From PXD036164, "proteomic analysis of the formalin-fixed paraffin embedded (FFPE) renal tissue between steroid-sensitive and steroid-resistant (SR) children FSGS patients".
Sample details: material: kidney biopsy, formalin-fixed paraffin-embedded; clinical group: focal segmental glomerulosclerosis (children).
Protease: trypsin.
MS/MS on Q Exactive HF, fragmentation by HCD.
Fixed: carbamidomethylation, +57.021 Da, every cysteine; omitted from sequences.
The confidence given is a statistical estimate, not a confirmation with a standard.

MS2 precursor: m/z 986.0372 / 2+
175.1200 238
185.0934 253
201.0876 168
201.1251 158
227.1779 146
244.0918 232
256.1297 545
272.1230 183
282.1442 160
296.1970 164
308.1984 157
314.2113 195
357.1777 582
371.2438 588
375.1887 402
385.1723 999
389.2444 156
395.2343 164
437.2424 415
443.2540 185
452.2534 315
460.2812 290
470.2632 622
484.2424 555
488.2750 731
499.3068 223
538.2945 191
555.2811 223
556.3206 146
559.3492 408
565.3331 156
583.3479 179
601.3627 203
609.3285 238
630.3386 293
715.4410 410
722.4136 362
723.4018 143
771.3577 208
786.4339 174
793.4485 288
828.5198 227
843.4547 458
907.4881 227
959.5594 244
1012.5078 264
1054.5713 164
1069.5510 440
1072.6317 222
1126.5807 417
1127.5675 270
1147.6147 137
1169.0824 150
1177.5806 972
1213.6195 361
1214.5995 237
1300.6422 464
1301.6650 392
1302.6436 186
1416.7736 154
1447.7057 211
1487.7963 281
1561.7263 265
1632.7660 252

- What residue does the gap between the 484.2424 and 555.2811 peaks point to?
  Peak-to-peak difference 71.0387; matches alanine (A), residue mass 71.0371.

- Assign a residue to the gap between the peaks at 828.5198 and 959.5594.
  Gap 131.0396: methionine (M), residue mass 131.0405.

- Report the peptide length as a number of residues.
  It contains 19 residues.

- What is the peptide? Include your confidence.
  [Acetyl]-AAAEVADTQLMLGVGLIEK
Chance of being right: 0.99

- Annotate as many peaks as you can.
  385.1723 is b4, 357.1777 is a4, 484.2424 is b5, 256.1297 is b3, 715.4410 is y7, 559.3492 is y5, 1487.7963 is y14, 1012.5078 is b10, 185.0934 is b2, 959.5594 is y9, 828.5198 is y8, 555.2811 is b6, 1072.6317 is y10, 771.3577 is b8, 272.1230 is internal AAE, 389.2444 is y3, 1416.7736 is y13

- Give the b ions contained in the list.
  b2, b3, b4, b5, b6, b8 and b10.

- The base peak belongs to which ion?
  The ion at m/z 385.1723 is b4, corresponding to the first 4 residues (AAAE), charge 1+.

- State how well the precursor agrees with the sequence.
  Computed m/z 986.0270, giving +10.4 ppm error.